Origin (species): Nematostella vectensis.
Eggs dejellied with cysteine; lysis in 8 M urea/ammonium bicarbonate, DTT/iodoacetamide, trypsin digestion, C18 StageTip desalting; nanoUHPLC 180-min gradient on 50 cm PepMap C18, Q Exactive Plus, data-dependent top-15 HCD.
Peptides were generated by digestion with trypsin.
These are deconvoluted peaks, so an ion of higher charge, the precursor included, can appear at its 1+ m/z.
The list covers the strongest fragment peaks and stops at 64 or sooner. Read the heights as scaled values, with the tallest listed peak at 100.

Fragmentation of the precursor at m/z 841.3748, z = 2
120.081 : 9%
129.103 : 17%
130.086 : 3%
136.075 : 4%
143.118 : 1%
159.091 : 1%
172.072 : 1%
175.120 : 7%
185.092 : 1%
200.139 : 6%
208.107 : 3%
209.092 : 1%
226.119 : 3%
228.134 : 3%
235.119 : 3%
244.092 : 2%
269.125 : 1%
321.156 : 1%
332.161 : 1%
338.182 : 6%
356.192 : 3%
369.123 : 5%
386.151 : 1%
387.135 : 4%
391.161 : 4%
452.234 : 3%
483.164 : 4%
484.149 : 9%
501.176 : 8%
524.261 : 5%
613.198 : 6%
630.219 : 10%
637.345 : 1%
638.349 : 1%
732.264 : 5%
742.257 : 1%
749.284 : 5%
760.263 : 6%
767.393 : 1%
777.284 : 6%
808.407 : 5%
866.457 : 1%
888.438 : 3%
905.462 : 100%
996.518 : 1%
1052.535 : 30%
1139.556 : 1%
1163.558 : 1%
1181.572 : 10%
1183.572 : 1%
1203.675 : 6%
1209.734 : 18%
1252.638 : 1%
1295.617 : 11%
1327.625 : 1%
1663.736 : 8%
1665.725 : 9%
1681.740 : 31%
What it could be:
#1 C[+39.9949]DKNEFPGNLWYR [0.70]
What each peak is: 175.120 y1 | 338.182 y2 | 524.261 y3 | 637.345 y4 | 808.407 y6 | 905.462 y7 | 1052.535 y8 | 1181.572 y9 | 1295.617 y10 | 387.135 b3 | 501.176 b4 | 630.219 b5 | 777.284 b6 | 321.156 y2-NH3 | 888.438 y7-NH3 | 1163.558 y9-H2O | 369.123 b3-H2O | 483.164 b4-H2O | 484.149 b4-NH3 | 613.198 b5-NH3 | 760.263 b6-NH3 | 1681.740 precursor | 172.072 internal GN | 200.139 internal NL-CO | 228.134 internal NL | 244.092 internal NE | 269.125 internal PGN | 391.161 internal NEF | 120.081 Imm-F | 136.075 Imm-Y | 159.091 Imm-W